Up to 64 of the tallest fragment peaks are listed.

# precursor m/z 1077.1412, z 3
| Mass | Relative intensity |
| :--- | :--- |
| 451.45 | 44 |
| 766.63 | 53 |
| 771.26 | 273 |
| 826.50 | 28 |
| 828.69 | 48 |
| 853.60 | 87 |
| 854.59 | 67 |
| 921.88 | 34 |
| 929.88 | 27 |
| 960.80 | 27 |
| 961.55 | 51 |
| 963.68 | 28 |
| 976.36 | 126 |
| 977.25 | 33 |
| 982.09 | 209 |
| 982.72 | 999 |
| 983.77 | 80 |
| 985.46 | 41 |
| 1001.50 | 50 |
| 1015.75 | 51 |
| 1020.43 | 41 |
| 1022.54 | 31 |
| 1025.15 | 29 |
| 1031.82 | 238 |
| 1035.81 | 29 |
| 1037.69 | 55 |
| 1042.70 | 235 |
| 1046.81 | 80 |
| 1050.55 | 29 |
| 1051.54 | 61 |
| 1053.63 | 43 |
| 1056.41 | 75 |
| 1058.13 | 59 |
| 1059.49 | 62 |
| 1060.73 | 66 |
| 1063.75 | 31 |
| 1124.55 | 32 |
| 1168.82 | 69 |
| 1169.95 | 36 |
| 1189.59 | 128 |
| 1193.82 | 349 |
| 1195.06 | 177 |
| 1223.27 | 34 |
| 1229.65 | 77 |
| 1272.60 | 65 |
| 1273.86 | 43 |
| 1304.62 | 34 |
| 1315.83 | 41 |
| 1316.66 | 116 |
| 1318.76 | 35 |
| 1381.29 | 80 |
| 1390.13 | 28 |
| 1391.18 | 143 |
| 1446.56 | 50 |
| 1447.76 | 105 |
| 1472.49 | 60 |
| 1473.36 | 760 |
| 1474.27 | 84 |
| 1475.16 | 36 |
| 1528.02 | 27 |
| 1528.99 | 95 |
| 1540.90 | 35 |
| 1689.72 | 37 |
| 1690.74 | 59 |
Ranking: {"(cam)-DLPSESSAPTKDSSDDPQM(ox)WESSEVLYR": 0.55, "D(cam)LPSESSAPTKDSSDDPQM(ox)WESSEVLYR": 0.20}
The peaks do not settle the modification site.
Interpreted peaks, taking the likeliest candidate: 982.72 -> y8, 1193.82 -> y20++, 771.26 -> y12++, 1031.82 -> b19++, 1042.70 -> b10, 976.36 -> y26-H2O+++, 853.60 -> y7, 983.77 -> y8 13C, 1168.82 -> y9, 766.63 -> y6, 828.69 -> y13++, 451.45 -> y3, 1315.83 -> y10, 1169.95 -> y9 13C, 1540.90 -> y12, 826.50 -> b8-H2O

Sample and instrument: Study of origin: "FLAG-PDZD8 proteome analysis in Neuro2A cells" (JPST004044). The sample is from Mus musculus. The study identifies proteins that associate with PDZD8 in mouse neuroblastoma Neuro2A cells. FLAG-PDZD8 complexes were immunopurified from cells stably expressing FLAG-PDZD8 or a control vector, and peptides found in the control were subtracted to define PDZD8 interactors. Proteolysis was carried out with trypsin. Instrument used: LTQ Orbitrap. Expect fragment mass errors of up to 0.5 m/z.